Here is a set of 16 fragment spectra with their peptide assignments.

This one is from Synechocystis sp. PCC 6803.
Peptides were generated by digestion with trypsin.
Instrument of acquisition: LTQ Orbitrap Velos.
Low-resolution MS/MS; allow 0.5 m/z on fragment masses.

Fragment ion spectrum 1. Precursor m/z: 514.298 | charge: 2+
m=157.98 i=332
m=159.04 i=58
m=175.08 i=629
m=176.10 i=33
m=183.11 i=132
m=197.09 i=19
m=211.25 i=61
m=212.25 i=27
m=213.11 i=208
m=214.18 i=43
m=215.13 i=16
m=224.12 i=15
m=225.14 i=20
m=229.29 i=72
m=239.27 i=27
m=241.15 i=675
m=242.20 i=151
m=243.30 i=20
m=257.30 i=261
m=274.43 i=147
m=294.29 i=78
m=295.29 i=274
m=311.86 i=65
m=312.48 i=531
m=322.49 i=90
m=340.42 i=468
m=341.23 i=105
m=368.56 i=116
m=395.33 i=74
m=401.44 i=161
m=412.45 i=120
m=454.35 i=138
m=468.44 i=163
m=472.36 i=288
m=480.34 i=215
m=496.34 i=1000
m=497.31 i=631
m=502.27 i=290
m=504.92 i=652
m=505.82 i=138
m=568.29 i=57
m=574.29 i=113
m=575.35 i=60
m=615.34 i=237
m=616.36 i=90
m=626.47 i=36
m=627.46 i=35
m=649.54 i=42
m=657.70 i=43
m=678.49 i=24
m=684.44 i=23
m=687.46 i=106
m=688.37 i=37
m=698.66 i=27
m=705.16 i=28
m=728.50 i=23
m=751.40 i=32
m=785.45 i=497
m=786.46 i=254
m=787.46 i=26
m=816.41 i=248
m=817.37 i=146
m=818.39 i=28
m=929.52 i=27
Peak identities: 175.08 y1+ +R, 502.27 y4+ +TPE, 615.34 y5+ +L, 728.50 y6+ +L, 785.45 y7+ +G, 242.20 b2+ +LQ, 626.47 b6+, 224.12 b2-H2O+, 225.14 b2-NH3+, 395.33 b4-NH3+, 504.92 prec-H2O++, 616.36 y5+ isotope, 786.46 y7+ isotope
Match: LQGLLTPER isolated at M+1
P(correct): 90%
Mods: none

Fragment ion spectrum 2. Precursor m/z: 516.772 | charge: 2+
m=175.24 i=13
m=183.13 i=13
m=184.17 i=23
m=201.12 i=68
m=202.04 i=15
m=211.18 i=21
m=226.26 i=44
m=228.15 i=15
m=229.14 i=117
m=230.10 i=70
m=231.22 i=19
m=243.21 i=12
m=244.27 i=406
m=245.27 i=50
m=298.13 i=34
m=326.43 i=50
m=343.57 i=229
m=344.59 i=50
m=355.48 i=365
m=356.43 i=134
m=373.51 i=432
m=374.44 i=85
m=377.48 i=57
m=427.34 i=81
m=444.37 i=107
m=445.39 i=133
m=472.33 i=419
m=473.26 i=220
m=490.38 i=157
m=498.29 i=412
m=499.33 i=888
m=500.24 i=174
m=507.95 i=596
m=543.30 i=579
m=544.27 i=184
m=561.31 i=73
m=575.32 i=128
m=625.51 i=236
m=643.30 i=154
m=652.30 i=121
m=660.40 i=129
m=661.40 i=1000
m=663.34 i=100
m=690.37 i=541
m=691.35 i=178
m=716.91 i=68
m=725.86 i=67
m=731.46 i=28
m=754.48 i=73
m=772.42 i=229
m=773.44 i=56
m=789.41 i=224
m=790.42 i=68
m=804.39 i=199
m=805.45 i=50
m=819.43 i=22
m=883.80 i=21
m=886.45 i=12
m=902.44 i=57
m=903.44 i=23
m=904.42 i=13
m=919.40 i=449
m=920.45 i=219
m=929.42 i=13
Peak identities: 244.27 y2+ +PK, 373.51 y3+ +E, 472.33 y4+ +V, 543.30 y5+ +A, 690.37 y6+ +F, 804.39 y7+ +N, 919.40 y8+ +N[+0.9840], 229.14 b2+ +LN[+0.9840], 490.38 b4+ +NF, 561.31 b5+ +A, 660.40 b6+ +V, 789.41 b7+ +E, 886.45 b8+ +P, 226.26 y2-H2O+, 902.44 y8-NH3+, 211.18 b2-H2O+, 643.30 b6-NH3+, 772.42 b7-NH3+, 201.12 a2+, 507.95 prec-H2O++, 374.44 y3+ isotope, 691.35 y6+ isotope, 773.44 b7-NH3+ isotope, 790.42 b7+ isotope, 805.45 y7+ isotope, 903.44 y8-NH3+ isotope, 920.45 y8+ isotope
Match: LN[+0.9840]NFAVEPK
P(correct): 95%
Mods: deamidation on N2

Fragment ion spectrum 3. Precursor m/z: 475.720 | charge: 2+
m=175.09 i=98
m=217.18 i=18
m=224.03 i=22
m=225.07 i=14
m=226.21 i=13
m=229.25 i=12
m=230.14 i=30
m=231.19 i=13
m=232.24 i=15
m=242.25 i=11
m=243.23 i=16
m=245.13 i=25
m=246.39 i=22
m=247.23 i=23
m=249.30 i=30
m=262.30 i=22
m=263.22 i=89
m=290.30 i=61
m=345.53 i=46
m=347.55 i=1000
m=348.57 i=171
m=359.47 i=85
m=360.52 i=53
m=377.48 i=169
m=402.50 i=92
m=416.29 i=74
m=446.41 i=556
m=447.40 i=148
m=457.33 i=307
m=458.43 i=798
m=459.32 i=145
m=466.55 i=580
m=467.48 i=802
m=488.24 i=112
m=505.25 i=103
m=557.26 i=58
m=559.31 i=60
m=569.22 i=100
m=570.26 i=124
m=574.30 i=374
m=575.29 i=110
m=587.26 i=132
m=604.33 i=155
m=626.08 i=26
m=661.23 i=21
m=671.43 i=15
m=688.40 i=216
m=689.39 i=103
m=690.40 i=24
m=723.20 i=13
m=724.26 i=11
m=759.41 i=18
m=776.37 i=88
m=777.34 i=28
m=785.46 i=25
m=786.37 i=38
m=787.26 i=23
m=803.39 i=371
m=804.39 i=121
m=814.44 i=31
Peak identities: 175.09 y1+ +R, 290.30 y2+ +D, 446.41 y4+ +VG, 574.30 y5+ +Q, 688.40 y6+ +N, 803.39 y7+ +N[+0.9840], 402.50 y7++, 263.22 b2+ +FN[+0.9840], 505.25 b4+ +NQ, 604.33 b5+ +V, 661.23 b6+ +G, 776.37 b7+ +D, 557.26 y5-NH3+, 785.46 y7-H2O+, 786.37 y7-NH3+, 245.13 b2-H2O+, 488.24 b4-NH3+, 587.26 b5-NH3+, 466.55 prec-H2O++, 447.40 y4+ isotope, 575.29 y5+ isotope, 689.39 y6+ isotope, 777.34 b7+ isotope, 787.26 y7-NH3+ isotope, 804.39 y7+ isotope
Match: FN[+0.9840]NQVGDR
P(correct): 90%
Runners-up: FNN[+0.9840]QVGDR 5%
Positional isomers that this scan does not fully resolve.
Mods: deamidation on N2

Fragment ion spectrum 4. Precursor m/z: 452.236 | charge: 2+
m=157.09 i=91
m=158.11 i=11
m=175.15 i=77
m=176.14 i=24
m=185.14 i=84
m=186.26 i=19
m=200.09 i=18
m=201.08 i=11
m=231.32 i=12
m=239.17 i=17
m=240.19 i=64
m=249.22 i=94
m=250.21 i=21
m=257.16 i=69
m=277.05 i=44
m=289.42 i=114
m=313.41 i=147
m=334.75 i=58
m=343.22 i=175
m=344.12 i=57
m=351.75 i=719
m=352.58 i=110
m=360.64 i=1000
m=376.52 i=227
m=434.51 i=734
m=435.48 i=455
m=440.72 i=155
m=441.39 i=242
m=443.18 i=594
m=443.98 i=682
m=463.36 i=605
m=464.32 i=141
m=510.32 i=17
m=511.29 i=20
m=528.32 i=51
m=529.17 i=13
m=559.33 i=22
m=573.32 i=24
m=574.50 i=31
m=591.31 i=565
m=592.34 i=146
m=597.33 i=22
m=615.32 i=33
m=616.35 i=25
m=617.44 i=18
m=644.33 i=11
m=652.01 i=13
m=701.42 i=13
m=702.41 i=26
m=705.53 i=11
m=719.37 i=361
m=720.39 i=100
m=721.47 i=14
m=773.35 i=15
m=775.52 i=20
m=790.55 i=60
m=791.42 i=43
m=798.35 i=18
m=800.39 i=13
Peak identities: 175.15 y1+ +R, 289.42 y2+ +N, 376.52 y3+ +S, 463.36 y4+ +S, 591.31 y5+ +Q, 719.37 y6+ +Q, 360.64 y6++, 790.55 y7+ +A, 185.14 b2+ +LA, 313.41 b3+ +Q, 441.39 b4+ +Q, 528.32 b5+ +S, 615.32 b6+ +S, 573.32 y5-H2O+, 574.50 y5-NH3+, 702.41 y6-NH3+, 597.33 b6-H2O+, 157.09 a2+ or y1-H2O+, 443.18 prec-H2O++, 464.32 y4+ isotope, 529.17 b5+ isotope, 592.34 y5+ isotope, 720.39 y6+ isotope
Match: LAQQSSNR
P(correct): 99%
Mods: none

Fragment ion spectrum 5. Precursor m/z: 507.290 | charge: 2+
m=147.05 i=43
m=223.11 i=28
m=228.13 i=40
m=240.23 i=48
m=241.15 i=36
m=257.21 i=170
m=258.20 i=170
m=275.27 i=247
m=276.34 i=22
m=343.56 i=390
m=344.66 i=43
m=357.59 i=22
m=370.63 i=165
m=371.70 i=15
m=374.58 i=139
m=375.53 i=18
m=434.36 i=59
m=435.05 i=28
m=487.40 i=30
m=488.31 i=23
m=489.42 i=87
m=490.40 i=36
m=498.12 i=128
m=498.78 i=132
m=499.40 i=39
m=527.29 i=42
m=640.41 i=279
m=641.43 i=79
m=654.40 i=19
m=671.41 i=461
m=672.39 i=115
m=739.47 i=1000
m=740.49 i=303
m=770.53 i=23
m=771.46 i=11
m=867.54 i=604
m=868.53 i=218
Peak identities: 147.05 y1+ +Q, 275.27 y2+ +Q, 487.40 y4+ +LV, 671.41 y6+ +PS, 770.53 y7+ +V, 527.29 b5+, 640.41 b6+ +L, 739.47 b7+ +V, 867.54 b8+ +Q, 434.36 b8++, 257.21 y2-H2O+, 258.20 y2-NH3+, 654.40 y6-NH3+, 498.12 prec-H2O++, 641.43 b6+ isotope, 672.39 y6+ isotope, 740.49 b7+ isotope, 771.46 y7+ isotope, 868.53 b8+ isotope
Match: RSVPSLVQQ
P(correct): 99%
Mods: none

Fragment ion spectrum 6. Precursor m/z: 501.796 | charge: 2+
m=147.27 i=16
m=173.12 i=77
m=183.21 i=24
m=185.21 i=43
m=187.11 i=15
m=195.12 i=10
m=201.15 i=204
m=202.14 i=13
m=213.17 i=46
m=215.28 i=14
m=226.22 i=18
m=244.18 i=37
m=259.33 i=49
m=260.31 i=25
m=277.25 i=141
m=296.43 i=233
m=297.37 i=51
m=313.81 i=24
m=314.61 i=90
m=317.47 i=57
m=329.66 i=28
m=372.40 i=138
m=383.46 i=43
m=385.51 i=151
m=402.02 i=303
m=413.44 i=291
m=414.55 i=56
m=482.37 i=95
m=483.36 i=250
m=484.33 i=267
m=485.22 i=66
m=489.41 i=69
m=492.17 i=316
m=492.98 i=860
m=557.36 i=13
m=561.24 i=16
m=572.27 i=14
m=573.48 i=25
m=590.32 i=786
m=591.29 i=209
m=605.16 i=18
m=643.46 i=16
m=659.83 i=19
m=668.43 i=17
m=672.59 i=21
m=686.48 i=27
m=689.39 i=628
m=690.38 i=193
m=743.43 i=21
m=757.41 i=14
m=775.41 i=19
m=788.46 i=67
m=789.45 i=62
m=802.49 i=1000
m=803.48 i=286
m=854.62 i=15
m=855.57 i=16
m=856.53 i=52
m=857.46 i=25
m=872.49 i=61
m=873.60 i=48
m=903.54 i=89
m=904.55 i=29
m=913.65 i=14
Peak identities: 590.32 y6+, 689.39 y7+ +V, 802.49 y8+ +L, 402.02 y8++, 903.54 y9+ +T, 201.15 b2+ +VT, 413.44 b4+ +LV, 557.36 b6+ +SG, 686.48 b7+ +E, 743.43 b8+ +G, 856.53 b9+ +L, 183.21 b2-H2O+, 482.37 b5-H2O+, 668.43 b7-H2O+, 173.12 a2+, 492.98 prec-H2O++, 414.55 b4+ isotope, 591.29 y6+ isotope, 690.38 y7+ isotope, 803.48 y8+ isotope, 857.46 b9+ isotope, 904.55 y9+ isotope
Match: VTLVSGEGLK
P(correct): 99%
Mods: none

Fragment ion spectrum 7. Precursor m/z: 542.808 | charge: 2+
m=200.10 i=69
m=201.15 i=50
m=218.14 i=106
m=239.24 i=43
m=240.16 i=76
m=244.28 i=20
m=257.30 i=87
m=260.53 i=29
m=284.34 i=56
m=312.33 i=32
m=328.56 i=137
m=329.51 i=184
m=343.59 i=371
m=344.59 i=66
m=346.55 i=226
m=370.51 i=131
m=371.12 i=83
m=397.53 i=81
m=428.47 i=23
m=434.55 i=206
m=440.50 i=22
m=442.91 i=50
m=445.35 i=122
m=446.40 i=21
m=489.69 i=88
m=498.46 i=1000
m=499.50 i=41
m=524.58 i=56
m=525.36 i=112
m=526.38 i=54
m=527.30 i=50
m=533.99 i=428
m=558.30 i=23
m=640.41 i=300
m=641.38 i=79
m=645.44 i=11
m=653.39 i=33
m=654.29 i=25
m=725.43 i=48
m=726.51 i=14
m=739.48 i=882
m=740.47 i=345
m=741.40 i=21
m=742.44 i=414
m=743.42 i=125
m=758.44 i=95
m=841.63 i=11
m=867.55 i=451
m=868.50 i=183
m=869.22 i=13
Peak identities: 218.14 y2+ +QA, 445.35 y4+ +VQ, 558.30 y5+ +L, 645.44 y6+ +S, 742.44 y7+ +P, 244.28 b2+ +RS, 527.30 b5+ +VPS, 640.41 b6+ +L, 739.48 b7+ +V, 370.51 b7++, 867.55 b8+ +Q, 434.55 b8++, 498.46 b9++ +Q, 200.10 y2-H2O+, 725.43 y7-NH3+, 533.99 prec-H2O++, 446.40 y4+ isotope, 641.38 b6+ isotope, 726.51 y7-NH3+ isotope, 740.47 b7+ isotope, 743.42 y7+ isotope, 868.50 b8+ isotope
Match: RSVPSLVQQA
P(correct): 99%
Mods: none

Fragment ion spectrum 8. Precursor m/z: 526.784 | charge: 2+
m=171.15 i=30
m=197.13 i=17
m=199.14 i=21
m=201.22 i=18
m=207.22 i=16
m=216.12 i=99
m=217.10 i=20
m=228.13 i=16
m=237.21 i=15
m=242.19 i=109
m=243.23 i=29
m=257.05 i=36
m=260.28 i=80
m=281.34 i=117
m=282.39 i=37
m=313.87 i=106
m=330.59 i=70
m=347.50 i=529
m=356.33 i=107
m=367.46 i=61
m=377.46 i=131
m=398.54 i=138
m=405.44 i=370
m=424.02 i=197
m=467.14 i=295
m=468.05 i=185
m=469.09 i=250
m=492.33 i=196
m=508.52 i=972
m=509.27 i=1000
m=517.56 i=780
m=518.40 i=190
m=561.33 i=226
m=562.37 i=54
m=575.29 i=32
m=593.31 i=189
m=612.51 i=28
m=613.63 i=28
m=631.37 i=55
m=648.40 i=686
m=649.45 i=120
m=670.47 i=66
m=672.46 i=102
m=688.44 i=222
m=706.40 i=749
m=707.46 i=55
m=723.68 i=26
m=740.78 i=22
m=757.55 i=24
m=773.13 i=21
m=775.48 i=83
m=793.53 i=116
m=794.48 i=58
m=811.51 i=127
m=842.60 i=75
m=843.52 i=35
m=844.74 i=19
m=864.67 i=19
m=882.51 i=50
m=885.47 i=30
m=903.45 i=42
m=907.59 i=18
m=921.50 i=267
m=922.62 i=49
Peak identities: 260.28 y2+ +QL, 561.33 y5+ +TIS, 648.40 y6+ +S, 811.51 y7+ +Y, 882.51 y8+ +A, 171.15 b2+ +GL, 242.19 b3+ +A, 405.44 b4+ +Y, 492.33 b5+ +S, 593.31 b6+ +T, 706.40 b7+ +I, 793.53 b8+ +S, 921.50 b9+ +Q, 631.37 y6-NH3+, 575.29 b6-H2O+, 688.44 b7-H2O+, 775.48 b8-H2O+, 903.45 b9-H2O+, 517.56 prec-H2O++, 562.37 y5+ isotope, 649.45 y6+ isotope, 707.46 b7+ isotope, 922.62 b9+ isotope
Match: GLAYSTISQL
P(correct): 99%
Mods: none

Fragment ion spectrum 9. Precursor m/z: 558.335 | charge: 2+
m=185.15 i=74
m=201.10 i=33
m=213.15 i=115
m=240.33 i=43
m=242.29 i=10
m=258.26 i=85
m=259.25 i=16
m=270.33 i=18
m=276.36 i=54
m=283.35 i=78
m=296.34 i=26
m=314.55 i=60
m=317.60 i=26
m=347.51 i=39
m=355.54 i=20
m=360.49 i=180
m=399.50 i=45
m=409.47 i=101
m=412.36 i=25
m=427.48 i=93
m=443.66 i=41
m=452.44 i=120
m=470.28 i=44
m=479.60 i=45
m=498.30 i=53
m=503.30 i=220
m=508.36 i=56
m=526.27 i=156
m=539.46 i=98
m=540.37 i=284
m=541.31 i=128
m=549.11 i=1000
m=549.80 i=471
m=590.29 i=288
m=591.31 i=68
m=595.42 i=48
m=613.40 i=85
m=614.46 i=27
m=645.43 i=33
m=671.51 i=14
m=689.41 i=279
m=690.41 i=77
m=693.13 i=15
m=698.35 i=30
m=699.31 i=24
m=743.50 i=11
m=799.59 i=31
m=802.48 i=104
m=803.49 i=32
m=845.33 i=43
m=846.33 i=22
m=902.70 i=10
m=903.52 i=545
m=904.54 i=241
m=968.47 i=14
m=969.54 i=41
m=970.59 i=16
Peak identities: 503.30 y5+, 590.29 y6+ +S, 689.41 y7+ +V, 802.48 y8+ +L, 903.52 y9+ +T, 452.44 y9++, 213.15 b2+ +LV, 427.48 b4+ +TL, 526.27 b5+ +V, 613.40 b6+ +S, 799.59 b8+ +GE, 969.54 b10+ +GL, 508.36 b5-H2O+, 595.42 b6-H2O+, 185.15 a2+, 549.11 prec-H2O++, 591.31 y6+ isotope, 614.46 b6+ isotope, 690.41 y7+ isotope, 803.49 y8+ isotope, 904.54 y9+ isotope, 970.59 b10+ isotope
Match: LVTLVSGEGLK
P(correct): 99%
Mods: none

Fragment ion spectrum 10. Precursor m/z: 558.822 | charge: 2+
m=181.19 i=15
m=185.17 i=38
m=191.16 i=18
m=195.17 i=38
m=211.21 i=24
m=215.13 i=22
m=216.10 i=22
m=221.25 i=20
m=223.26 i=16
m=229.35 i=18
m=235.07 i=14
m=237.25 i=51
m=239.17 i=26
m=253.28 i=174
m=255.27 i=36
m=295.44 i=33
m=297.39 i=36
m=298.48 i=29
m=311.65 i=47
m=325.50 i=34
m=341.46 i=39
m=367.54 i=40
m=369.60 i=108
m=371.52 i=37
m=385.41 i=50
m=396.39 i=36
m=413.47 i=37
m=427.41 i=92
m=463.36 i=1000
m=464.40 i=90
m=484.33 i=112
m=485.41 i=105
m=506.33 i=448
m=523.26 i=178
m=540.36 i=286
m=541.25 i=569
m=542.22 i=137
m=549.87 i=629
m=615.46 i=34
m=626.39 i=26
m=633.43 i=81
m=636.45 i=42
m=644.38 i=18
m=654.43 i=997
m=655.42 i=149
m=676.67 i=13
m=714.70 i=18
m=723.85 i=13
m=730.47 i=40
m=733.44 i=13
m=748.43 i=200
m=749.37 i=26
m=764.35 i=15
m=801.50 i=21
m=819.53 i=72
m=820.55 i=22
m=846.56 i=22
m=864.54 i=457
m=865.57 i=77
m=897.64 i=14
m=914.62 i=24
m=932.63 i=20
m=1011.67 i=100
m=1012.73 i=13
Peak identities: 253.28 y2+ +FS, 463.36 y4+ +PI, 633.43 y6+ +GL, 748.43 y7+ +D, 819.53 y8+ +A, 185.17 b2+ +AL, 484.33 b5+ +LAD, 541.25 b6+ +G, 654.43 b7+ +L, 864.54 b9+ +PI, 1011.67 b10+ +F, 615.46 y6-H2O+, 730.47 y7-H2O+, 801.50 y8-H2O+, 914.62 y9-H2O+, 523.26 b6-H2O+, 636.45 b7-H2O+, 733.44 b8-H2O+, 846.56 b9-H2O+, 341.46 a4+, 549.87 prec-H2O++, 464.40 y4+ isotope, 542.22 b6+ isotope, 655.42 b7+ isotope, 749.37 y7+ isotope, 820.55 y8+ isotope, 865.57 b9+ isotope, 1012.73 b10+ isotope
Match: ALLADGLPIFS
P(correct): 90%
Mods: none

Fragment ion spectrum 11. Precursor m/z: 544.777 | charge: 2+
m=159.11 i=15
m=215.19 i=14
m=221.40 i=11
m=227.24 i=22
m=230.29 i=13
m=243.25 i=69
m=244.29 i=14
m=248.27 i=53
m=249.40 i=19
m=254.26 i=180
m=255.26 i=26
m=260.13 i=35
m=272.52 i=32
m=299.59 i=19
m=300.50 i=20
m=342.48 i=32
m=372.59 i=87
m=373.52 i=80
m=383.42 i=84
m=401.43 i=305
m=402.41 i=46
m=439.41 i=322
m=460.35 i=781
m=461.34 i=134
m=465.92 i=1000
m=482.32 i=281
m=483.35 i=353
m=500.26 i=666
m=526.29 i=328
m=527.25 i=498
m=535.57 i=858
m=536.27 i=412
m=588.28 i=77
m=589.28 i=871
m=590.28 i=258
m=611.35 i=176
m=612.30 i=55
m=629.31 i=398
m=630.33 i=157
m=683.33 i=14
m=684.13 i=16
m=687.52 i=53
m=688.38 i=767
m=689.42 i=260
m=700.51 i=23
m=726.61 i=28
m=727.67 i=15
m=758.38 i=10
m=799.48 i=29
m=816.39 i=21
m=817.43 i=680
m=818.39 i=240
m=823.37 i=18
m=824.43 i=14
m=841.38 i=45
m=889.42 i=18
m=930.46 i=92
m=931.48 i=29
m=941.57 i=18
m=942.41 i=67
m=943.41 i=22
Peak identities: 248.27 y2+ +TK, 460.35 y4+ +PN[+0.9840], 589.28 y5+ +E, 688.38 y6+ +V, 817.43 y7+ +E, 930.46 y8+ +I, 465.92 y8++, 159.11 b2+ +GT, 500.26 b5+ +IEV, 629.31 b6+ +E, 841.38 b8+ +PN[+0.9840], 942.41 b9+ +T, 799.48 y7-H2O+, 254.26 b3-H2O+, 482.32 b5-H2O+, 611.35 b6-H2O+, 823.37 b8-H2O+, 535.57 prec-H2O++, 461.34 y4+ isotope, 590.28 y5+ isotope, 612.30 b6-H2O+ isotope, 630.33 b6+ isotope, 689.42 y6+ isotope, 818.39 y7+ isotope, 931.48 y8+ isotope, 943.41 b9+ isotope
Match: GTIEVEPN[+0.9840]TK
P(correct): 98%
Mods: deamidation on N8

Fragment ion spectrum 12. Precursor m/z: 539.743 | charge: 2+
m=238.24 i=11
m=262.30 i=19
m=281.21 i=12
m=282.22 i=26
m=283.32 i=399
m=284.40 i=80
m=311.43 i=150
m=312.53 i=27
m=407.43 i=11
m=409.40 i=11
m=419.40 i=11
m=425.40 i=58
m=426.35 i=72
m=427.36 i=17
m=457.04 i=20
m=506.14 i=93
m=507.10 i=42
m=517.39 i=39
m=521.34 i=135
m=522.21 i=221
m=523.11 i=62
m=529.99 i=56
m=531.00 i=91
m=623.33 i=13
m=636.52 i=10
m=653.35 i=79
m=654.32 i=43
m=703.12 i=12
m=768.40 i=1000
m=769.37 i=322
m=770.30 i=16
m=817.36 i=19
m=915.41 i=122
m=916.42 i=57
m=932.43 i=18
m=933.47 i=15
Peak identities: 425.40 y3+ +YDK, 653.35 y5+ +DL, 768.40 y6+ +D, 915.41 y7+ +F, 426.35 b3+ +YFD, 654.32 b5+ +DL, 817.36 b6+ +Y, 932.43 b7+ +D, 521.34 y4-NH3+, 283.32 a2+, 531.00 prec-H2O++, 427.36 b3+ isotope, 769.37 y6+ isotope, 916.42 y7+ isotope
Match: YFDDLYDK
P(correct): 90%
Mods: none

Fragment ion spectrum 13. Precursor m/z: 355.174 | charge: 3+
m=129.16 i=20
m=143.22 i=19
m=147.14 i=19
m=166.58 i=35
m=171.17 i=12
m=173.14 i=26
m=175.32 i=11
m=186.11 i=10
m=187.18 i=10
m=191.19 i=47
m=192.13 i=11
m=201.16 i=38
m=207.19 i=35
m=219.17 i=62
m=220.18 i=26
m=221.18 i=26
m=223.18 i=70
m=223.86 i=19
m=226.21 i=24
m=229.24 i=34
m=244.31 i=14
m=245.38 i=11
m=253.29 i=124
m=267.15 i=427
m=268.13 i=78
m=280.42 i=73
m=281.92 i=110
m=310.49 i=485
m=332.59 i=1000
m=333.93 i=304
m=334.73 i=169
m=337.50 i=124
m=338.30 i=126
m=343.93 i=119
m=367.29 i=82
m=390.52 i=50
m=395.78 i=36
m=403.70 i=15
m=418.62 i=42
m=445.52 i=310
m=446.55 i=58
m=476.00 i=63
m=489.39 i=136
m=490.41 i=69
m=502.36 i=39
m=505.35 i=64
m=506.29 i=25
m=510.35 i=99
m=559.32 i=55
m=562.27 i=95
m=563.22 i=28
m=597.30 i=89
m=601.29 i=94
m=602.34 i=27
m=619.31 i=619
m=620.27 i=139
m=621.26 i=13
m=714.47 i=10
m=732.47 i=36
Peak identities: 332.59 y3+ +GQK, 445.52 y4+ +I, 502.36 y5+ +G, 559.32 y6+ +G, 280.42 y6++, 418.62 y8++ +EM[+15.9949], 476.00 y9++ +D, 229.24 b2+ +LD, 505.35 b4+ +EM[+15.9949], 253.29 b4++, 562.27 b5+ +G, 281.92 b5++, 619.31 b6+ +G, 310.49 b6++, 732.47 b7+ +I, 601.29 b6-H2O+, 201.16 a2+, 446.55 y4+ isotope, 506.29 b4+ isotope, 563.22 b5+ isotope, 602.34 b6-H2O+ isotope, 620.27 b6+ isotope
Match: LDEM[+15.9949]GGIGQK
P(correct): 99%
Mods: oxidation on M4

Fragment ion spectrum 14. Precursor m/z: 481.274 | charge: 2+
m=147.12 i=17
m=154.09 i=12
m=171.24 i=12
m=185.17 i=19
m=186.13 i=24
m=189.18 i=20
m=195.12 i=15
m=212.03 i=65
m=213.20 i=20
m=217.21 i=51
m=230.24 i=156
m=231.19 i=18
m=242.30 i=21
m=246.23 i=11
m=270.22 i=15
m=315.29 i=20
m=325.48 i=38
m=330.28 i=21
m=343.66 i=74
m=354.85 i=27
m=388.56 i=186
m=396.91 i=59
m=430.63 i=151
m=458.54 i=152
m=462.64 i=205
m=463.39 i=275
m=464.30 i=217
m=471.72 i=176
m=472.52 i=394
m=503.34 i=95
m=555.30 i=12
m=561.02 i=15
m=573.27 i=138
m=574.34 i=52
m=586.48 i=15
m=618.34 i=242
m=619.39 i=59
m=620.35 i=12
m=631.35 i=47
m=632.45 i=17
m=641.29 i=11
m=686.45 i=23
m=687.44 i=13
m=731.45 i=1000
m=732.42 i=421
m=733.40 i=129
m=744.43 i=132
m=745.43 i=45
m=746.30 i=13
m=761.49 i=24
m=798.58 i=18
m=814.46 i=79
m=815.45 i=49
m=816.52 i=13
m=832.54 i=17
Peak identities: 503.34 y4+, 618.34 y5+ +D, 731.45 y6+ +L, 430.63 y7++ +K, 230.24 b2+ +TK, 573.27 b5+ +LDD, 686.45 b6+ +L, 814.46 b7+ +Q, 471.72 prec-H2O++, 574.34 b5+ isotope, 619.39 y5+ isotope, 687.44 b6+ isotope, 732.42 y6+ isotope, 815.45 b7+ isotope
Match: TKLDDLQK isolated at M+1
P(correct): 99%
Mods: none

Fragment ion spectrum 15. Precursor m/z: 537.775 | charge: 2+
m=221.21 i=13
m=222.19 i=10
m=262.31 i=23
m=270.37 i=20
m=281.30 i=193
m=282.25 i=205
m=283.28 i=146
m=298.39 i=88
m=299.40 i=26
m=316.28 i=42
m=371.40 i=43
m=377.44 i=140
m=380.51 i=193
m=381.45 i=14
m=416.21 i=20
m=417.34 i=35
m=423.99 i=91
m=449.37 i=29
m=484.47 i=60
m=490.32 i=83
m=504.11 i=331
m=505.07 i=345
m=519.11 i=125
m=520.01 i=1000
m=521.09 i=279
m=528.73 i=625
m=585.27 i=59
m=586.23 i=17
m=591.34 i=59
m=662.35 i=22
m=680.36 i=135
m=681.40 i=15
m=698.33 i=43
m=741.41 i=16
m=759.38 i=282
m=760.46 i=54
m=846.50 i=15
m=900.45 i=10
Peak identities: 377.44 y3+ +SDR, 490.32 y4+ +L, 759.38 y7+ +IVG, 380.51 y7++, 316.28 b3+ +[+27.9949]-TGE, 585.27 b6+ +IVG, 698.33 b7+ +L, 900.45 b9+ +SD, 371.40 y7-H2O++, 298.39 b3-H2O+, 680.36 b7-H2O+, 528.73 prec-H2O++, 586.23 b6+ isotope, 681.40 b7-H2O+ isotope, 760.46 y7+ isotope
Match: [+27.9949]-TGEIVGLSDR
P(correct): 85%
Mods: formylation on the N-terminus

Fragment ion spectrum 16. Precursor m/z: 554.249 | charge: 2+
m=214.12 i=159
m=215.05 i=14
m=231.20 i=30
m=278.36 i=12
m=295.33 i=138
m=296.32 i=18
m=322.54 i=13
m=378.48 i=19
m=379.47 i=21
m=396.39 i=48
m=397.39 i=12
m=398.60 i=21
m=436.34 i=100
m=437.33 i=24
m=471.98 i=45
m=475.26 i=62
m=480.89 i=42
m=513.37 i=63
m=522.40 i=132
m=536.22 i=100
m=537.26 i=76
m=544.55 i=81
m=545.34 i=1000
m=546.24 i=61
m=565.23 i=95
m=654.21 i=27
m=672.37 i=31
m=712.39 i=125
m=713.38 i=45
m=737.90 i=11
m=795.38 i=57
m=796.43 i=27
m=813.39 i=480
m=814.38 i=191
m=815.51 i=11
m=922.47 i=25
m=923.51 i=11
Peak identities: 379.47 y3+ +GFR, 436.34 y4+ +G, 565.23 y5+ +E, 712.39 y6+ +F, 813.39 y7+ +T, 480.89 y8++ +M[+15.9949], 295.33 b2+ +FM[+15.9949], 396.39 b3+ +T, 672.37 b5+ +FE, 795.38 y7-H2O+, 471.98 y8-H2O++, 654.21 b5-H2O+, 545.34 prec-H2O++, 397.39 b3+ isotope, 437.33 y4+ isotope, 713.38 y6+ isotope, 814.38 y7+ isotope
Match: FM[+15.9949]TFEGGFR
P(correct): 99%
Mods: oxidation on M2